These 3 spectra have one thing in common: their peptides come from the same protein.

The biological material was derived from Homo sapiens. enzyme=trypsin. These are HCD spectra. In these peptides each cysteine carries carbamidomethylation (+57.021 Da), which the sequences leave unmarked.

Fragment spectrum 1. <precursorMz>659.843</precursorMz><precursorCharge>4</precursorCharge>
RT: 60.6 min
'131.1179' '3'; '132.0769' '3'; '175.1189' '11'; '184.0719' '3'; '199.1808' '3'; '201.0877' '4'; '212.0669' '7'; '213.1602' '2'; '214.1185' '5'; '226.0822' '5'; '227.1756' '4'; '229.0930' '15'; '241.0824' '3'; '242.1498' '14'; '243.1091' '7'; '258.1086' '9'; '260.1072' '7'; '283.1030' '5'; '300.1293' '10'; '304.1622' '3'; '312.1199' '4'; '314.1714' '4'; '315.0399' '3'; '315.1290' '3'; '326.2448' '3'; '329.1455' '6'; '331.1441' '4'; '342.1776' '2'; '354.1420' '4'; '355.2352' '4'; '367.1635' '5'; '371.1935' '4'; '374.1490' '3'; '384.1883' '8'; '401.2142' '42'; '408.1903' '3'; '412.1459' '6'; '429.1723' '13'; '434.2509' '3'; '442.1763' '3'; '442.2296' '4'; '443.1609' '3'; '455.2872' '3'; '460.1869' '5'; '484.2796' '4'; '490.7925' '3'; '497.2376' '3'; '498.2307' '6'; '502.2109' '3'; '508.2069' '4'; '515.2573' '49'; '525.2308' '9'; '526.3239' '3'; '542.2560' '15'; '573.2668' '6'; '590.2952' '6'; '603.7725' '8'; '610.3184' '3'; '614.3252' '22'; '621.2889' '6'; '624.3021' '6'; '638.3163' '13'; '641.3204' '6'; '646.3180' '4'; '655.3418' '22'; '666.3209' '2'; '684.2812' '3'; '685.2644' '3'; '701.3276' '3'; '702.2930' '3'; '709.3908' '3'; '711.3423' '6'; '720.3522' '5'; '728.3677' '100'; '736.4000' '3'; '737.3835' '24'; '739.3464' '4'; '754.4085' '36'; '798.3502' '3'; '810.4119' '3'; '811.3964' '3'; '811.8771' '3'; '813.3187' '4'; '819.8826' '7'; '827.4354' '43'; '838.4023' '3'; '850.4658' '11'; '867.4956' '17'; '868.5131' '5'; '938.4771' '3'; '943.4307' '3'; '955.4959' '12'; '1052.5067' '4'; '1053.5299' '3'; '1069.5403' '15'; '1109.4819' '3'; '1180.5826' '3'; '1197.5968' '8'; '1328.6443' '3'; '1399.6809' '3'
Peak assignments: y1 +R (175.12); y2 +E (304.16); y3 +P (401.21); y4 +N (515.26); y5 +V (614.33); y6 +N (728.37); y7 +V (827.44); y8 +Q (955.50); y9 +N (1069.54); y10 +Q (1197.60); y11 +M (1328.64); y12 +A (1399.68); b2 +NN (229.09); b3 +A (300.13); b4 +E (429.17); b5 +I (542.26); b6 +L (655.34); b7 +V (754.41); b8 +I (867.50); y3-NH3 (384.19); y4-NH3 (498.23); y6-NH3 (711.34); y7-NH3 (810.41); y8-NH3 (938.48); y9-NH3 (1052.51); y10-H2O(2+) (590.30); y14-H2O(2+) (819.88); b2-NH3 (212.07); b3-NH3 (283.10); b4-NH3 (412.15); b5-NH3 (525.23); b6-NH3 (638.32); b7-H2O (736.40); b7-NH3 (737.38); b8-NH3 (850.47); internal IL-CO (199.18); internal AE (201.09); internal LV (213.16); internal VN (214.12); internal IL (227.18); internal LQ (242.15); internal QN (243.11); internal QE (258.11); internal MQ (260.11); internal AEI (314.17); internal NAE (315.13); internal ILV (326.24); internal QEA (329.15); internal AMQ (331.14); internal NQV (342.18); internal ILQ (355.24); internal LQE (371.19); internal MQN (374.15); internal LQEA (442.23); internal EILV (455.29); internal QEAM (460.19); internal ILQE (484.28); internal MQNQ (502.21)
Peptide call: NNAEILVILQEAMQNQVNVNPER 99%

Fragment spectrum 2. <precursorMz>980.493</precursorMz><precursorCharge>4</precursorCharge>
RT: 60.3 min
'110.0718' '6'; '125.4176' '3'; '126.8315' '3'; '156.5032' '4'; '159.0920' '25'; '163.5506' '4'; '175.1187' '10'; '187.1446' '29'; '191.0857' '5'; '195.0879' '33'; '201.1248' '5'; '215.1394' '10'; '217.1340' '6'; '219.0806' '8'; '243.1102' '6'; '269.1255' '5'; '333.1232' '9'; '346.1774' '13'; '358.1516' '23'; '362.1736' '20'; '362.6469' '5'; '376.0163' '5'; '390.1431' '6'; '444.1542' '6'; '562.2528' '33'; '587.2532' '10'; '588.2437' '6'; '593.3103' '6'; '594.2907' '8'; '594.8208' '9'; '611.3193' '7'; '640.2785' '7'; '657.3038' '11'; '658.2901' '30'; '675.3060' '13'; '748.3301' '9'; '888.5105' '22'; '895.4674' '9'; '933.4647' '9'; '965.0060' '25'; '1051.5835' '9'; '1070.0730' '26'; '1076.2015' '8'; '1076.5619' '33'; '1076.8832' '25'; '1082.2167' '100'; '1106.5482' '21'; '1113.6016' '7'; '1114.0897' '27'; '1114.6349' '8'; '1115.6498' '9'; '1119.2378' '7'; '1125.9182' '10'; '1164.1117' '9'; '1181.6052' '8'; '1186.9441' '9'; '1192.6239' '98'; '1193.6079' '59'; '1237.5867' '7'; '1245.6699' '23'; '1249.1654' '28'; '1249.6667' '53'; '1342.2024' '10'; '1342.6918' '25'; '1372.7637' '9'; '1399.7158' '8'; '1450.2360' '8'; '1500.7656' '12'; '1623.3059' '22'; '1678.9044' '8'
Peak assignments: y1 +R (175.12); y8 (888.51); y9 +Y (1051.58); y10(2+) +H (594.82); y11 +G (1245.67); y17(2+) (965.01); y19(2+) +PL (1070.07); y20(2+) +S (1113.60); y21(2+) +T (1164.11); y22(2+) +G (1192.62); y23(2+) +L (1249.17); y24(2+) +W (1342.20); y25(2+) +D (1399.72); y26(2+) +T (1450.24); y27(2+) +T (1500.77); y29(3+) +PF (1082.22); b2 +TL (215.14); b3 +M[+15.9949] (362.17); b7 (675.31); b6-NH3 (587.25); b7-CH4SO (611.32); b7-H2O (657.30); b7-NH3 (658.29); a2 (187.14); internal M[+15.9949]A-CO (191.09); internal GH (195.09); internal M[+15.9949]A (219.08); internal ANG (243.11); internal M[+15.9949]AN (333.12); internal PFT (346.18); internal YGH (358.15); internal M[+15.9949]ANG (390.14); internal PFTTD (562.25); internal PFTTDW (748.33); imm(H) (110.07); imm(W) (159.09); y23(2+) M+1 (1249.67)
Peptide call: TLM[+15.9949]ANGAPFTTDWLGTSPLHLAAQYGHYSTAEVLLR 99%

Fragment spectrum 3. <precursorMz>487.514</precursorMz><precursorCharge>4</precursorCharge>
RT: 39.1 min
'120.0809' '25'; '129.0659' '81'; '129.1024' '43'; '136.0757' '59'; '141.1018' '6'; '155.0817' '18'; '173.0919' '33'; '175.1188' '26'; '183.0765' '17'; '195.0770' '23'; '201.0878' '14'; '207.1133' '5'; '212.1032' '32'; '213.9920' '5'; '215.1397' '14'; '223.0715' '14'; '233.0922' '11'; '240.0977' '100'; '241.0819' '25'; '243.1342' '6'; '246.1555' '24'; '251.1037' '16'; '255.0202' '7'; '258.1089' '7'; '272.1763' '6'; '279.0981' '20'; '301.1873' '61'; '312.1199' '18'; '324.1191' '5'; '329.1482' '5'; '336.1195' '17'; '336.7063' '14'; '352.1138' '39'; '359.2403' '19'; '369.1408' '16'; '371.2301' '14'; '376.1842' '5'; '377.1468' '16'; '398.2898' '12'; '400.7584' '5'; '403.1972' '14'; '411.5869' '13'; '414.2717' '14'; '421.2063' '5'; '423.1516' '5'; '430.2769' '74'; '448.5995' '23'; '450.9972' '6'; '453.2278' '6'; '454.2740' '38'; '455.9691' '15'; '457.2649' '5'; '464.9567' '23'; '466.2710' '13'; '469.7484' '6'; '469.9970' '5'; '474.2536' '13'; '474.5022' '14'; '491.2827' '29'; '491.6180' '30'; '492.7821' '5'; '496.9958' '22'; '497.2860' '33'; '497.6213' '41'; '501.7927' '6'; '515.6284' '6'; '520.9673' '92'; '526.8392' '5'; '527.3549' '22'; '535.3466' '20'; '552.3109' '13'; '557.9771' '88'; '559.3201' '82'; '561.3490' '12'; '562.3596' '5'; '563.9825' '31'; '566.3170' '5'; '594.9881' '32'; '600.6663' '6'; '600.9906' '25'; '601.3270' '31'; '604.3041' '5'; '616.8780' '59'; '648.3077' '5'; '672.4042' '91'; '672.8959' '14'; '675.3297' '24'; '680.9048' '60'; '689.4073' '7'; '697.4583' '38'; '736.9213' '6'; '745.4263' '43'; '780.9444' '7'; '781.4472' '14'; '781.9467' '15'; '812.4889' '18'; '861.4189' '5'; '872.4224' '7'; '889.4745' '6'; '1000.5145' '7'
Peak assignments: y1 +R (175.12); y2 +A (246.16); y3 +I (359.24); y4 +A (430.28); y5 +E (559.32); y6 +L (672.40); y6(2+) (336.71); y7(2+) +K (400.76); y9(2+) +RL (535.35); y10(2+) +Y (616.88); y10(3+) (411.59); y11(2+) +Q (680.90); y11(3+) (454.27); y12(2+) +E (745.43); y12(3+) (497.29); y13(2+) +A (780.94); y13(3+) (520.97); y14(3+) +E (563.98); b2 +EQ (258.11); y12-NH3(2+) (736.92); b2-H2O (240.10); b2-NH3 (241.08); b3-H2O (369.14); internal EA-CO (173.09); internal EA-H2O (183.08); internal EA (201.09); internal LE-CO (215.14); internal LE (243.13); internal QEA (329.15); internal KLE (371.23); internal RLK (398.29); internal YRLK (561.35); imm(Y) (136.08); y12(3+) M+1 (497.62)
Peptide call: EQEAEQYRLKLEAIAR 99%

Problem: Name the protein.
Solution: GA-binding protein subunit beta-2 (GABPB2, Q8TAK5).

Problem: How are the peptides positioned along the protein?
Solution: TLMANGAPFTTDWLGTSPLHLAAQYGHYSTAEVLLR (24-59), NNAEILVILQEAMQNQVNVNPER (148-170), EQEAEQYRLKLEAIAR (379-394).

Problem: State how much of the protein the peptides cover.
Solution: That is 75 of 448 residues, so 17%.